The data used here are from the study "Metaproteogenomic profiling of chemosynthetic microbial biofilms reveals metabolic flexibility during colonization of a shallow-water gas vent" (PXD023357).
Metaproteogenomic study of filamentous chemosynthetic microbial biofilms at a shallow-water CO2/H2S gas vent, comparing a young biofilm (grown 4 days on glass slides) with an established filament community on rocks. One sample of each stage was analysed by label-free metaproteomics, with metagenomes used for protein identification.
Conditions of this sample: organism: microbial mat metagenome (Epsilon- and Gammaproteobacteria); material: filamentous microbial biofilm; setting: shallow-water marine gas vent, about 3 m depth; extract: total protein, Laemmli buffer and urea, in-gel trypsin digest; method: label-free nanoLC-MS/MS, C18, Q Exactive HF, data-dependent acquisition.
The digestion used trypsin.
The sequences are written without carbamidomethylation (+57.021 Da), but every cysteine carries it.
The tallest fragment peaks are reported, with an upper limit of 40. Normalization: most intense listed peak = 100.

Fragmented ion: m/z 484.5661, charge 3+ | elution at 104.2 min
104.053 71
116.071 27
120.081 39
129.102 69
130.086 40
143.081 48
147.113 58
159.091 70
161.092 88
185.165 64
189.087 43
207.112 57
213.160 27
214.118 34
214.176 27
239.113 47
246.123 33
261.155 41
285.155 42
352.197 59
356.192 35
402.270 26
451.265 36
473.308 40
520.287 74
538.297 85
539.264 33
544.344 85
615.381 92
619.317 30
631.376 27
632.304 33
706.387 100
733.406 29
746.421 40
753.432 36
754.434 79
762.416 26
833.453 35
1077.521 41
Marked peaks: no assignments
Possible sequences: none found
Measured neutral mass: 1450.676 Da